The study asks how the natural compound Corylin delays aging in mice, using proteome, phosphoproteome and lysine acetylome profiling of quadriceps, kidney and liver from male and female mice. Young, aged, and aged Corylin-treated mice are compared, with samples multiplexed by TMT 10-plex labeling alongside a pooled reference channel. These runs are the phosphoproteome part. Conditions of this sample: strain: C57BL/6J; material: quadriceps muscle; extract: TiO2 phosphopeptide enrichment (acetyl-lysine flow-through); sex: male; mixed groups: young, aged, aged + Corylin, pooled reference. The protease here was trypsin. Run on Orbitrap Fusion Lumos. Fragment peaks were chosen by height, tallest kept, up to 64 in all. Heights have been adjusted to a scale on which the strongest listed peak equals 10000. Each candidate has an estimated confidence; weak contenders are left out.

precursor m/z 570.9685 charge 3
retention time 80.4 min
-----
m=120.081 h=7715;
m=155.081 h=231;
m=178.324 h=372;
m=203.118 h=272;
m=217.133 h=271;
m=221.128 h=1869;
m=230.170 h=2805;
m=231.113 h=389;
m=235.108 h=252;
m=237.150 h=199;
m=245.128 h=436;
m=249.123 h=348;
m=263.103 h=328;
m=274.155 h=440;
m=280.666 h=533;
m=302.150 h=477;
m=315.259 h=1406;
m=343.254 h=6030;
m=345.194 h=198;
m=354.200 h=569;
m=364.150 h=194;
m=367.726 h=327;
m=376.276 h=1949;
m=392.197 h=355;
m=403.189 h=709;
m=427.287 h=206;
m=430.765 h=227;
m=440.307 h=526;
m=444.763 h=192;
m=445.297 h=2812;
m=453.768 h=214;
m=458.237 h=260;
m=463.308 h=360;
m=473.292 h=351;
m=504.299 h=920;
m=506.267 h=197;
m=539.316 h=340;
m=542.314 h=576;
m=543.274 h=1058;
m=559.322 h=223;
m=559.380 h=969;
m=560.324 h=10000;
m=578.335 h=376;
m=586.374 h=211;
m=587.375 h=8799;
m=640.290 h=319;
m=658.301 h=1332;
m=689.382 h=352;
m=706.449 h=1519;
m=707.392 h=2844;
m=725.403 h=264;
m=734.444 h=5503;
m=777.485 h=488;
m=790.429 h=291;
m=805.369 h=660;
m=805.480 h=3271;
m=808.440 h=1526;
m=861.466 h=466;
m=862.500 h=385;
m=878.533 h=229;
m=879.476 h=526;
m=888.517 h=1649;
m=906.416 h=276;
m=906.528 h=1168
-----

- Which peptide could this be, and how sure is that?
  (tmt)-IPFFATFDS(ph)K(tmt) [0.99]

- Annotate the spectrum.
  y1 = 376.28, y2 = 543.27, y3 = 658.30, y4 = 805.37, y4++ = 403.19, y5 = 906.42, b1 = 343.25, b2 = 440.31, b3 = 587.38, b4 = 734.44, b5 = 805.48, b6 = 906.53, y2-H3PO4 = 445.30, y3-H3PO4 = 560.32, y3-H2O = 640.29, y3-H3PO4++ = 280.67, y4-H3PO4 = 707.39, y4-H3PO4++ = 354.20, y5-H3PO4 = 808.44, y6-H3PO4 = 879.48, b6-H2O = 888.52, a1 = 315.26, a3 = 559.38, a4 = 706.45, a5 = 777.49, a6 = 878.53, int(PF-CO) = 217.13, int(TF-CO) = 221.13, int(TF-H2O) = 231.11, int(FD-CO) = 235.11, int(PF) = 245.13, int(TF) = 249.12, int(FD) = 263.10, int(TFD) = 364.15, int(PFF) = 392.20, Imm-F = 120.08, whole tag = 230.17

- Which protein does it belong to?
  Calsequestrin-1 (Casq1, O09165), residues 208 to 217.

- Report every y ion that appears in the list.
  y1, y2, y3, y4 and y5.

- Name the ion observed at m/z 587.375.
  m/z: 587.375 | Ion: b3 | Description: the first 3 residues (IPF), charge 1+